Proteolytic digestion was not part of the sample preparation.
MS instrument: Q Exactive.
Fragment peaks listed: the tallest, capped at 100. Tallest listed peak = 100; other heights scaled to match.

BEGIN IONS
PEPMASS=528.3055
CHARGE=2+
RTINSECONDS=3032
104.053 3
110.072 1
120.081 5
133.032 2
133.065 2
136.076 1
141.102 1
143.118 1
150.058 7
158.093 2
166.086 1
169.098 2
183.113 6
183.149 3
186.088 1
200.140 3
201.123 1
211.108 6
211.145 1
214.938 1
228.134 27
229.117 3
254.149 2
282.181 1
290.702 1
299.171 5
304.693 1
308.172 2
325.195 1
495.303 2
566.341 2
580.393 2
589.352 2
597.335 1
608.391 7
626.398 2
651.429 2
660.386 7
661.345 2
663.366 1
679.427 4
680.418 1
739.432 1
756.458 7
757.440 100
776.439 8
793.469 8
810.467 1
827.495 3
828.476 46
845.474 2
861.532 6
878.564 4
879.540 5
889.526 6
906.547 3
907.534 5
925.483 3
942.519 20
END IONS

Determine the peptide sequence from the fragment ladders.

The precursor sits at m/z 528.3055 with charge 2+, so the neutral mass is 1054.596 Da.

y series, C-terminal end first, starting from the mass of water plus a proton (19.018):
y1 150.058: +131.040 = M
y? 589.352: +439.294 = a gap, left open
y? 660.386: +71.034 = A
y? 757.440: +97.054 = P
y? 828.476: +71.036 = A
y? 942.519: +114.043 = N
The last y ion falls 113.08 short of MH+, which corresponds to L/I

b ions: N-terminus first, starting mass one proton (1.007):
b2 228.134: +227.127 = perhaps A + R, or L/I + N, or Q + V (order unknown)
b3 299.171: +71.037 = A
b? 793.469: +494.298 = a gap, left open
b? 906.547: +113.078 = L/I
Delta (MH+ - H2O - last b): 131.05 = M

Across the two ladders, b 793.469 to the complement of y 589.352: 326.21 = a gap, left open

These steps get as far as LNAPA[326.21 Da]LM, leaving the gaps open. Any L could be I.

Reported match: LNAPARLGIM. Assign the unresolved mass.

326.21 Da is RLG, whose residues add up to 326.207.
Total: 1054.596 Da calculated, 1054.596 Da from the precursor.

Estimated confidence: 99%
Interpreted peaks:
- 104.053: immonium M
- 141.102: int(AP-CO)
- 150.058: y1
- 158.093: int(NA-CO)
- 169.098: int(AP)
- 186.088: int(NA)
- 200.140: a2
- 211.108: b2-NH3
- 228.134: b2
- 299.171: b3
- 325.195: int(PAR)
- 495.303: int(PARLG)
- 589.352: y5
- 608.391: int(PARLGI)
- 660.386: y6
- 757.440: y7
- 776.439: b8-NH3
- 793.469: b8
- 828.476: y8
- 889.526: b9-NH3
- 906.547: b9
- 942.519: y9